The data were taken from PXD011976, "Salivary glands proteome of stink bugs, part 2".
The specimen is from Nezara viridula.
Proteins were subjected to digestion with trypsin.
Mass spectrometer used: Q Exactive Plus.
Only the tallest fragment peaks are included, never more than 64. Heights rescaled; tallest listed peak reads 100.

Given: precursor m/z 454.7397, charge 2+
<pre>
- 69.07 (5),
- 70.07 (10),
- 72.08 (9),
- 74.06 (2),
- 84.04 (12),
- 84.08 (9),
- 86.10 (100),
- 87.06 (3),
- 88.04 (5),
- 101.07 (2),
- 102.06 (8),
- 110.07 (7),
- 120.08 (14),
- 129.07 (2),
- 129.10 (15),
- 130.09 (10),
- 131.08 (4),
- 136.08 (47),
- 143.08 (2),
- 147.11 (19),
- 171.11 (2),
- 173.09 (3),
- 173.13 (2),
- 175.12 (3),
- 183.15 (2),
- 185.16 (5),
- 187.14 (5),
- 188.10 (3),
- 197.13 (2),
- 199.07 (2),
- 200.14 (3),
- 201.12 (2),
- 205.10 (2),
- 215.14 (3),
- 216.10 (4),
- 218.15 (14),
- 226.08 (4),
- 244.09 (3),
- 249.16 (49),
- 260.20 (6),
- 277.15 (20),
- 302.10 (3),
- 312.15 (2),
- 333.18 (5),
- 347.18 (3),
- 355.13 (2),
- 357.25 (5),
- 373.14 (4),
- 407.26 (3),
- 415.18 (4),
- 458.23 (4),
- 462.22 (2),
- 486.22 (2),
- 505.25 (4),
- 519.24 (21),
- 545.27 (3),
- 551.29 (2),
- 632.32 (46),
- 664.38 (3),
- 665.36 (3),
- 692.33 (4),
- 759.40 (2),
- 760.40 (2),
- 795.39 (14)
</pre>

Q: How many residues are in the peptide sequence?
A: Number of residues: 8.

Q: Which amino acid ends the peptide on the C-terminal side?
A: It is lysine (K).

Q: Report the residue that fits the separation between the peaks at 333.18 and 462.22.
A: The gap amounts to 129.04; the matching residue is glutamate (E) at residue mass 129.04.

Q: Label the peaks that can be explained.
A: {"y1+": 147.11, "y2+": 218.15, "y3+": 333.18, "y4+": 462.22, "y5+": 519.24, "y6+": 632.32, "y7+": 795.39, "b2+": 277.15, "y1-H2O+": 129.10, "y1-NH3+": 130.09, "y2-H2O+": 200.14, "y2-NH3+": 201.12, "a2+": 249.16, "internal-IG": 171.11, "internal-GED": 302.10, "internal-GEDA": 373.14, "internal-IGED": 415.18, "immonium E-H2O": 84.04, "immonium K-NH3": 84.08, "immonium L/I": 86.10, "immonium D": 88.04, "immonium E": 102.06, "immonium Y": 136.08}

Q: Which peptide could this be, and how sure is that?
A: IYIGEDAK
ID confidence: 0.99

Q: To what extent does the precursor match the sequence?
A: The calculated m/z is 454.7398, so the error is -0.3 ppm.

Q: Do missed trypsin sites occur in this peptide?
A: Zero.